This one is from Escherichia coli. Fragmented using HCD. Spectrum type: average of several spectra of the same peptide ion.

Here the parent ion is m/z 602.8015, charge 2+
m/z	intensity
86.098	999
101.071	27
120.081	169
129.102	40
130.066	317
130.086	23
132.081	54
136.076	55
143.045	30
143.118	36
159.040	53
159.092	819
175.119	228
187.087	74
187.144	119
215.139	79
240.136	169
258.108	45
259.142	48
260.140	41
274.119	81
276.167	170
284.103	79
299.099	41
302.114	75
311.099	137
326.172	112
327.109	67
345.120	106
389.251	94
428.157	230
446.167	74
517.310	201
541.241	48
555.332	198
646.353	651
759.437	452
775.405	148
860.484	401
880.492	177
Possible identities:
1) [+43.0058]-DWTIEQITR, 0.99
Mods: carbamylation on the N-terminus
Calculated mass: 1203.5884 Da
Bonds covered: 8 of 8
Organism: Escherichia coli
Residues whose order the peaks leave open: none
Assignments:
86.098	999	imm L/I
101.071	27	imm Q
120.081	169	?
129.102	40	?
130.066	317	?
130.086	23	?
132.081	54	?
136.076	55	?
143.045	30	?
143.118	36	?
159.040	53	b1
159.092	819	imm W
175.119	228	y1
187.087	74	?
187.144	119	internal TI-CO
215.139	79	internal TI
240.136	169	?
258.108	45	internal EQ
259.142	48	y2-NH3
260.140	41	?
274.119	81	?
276.167	170	y2
284.103	79	?
299.099	41	?
302.114	75	?
311.099	137	?
326.172	112	?
327.109	67	b2-H2O
345.120	106	b2
389.251	94	y3
428.157	230	b3-H2O
446.167	74	b3
517.310	201	y4
541.241	48	b4-H2O
555.332	198	?
646.353	651	y5
759.437	452	y6
775.405	148	?
860.484	401	y7
880.492	177	?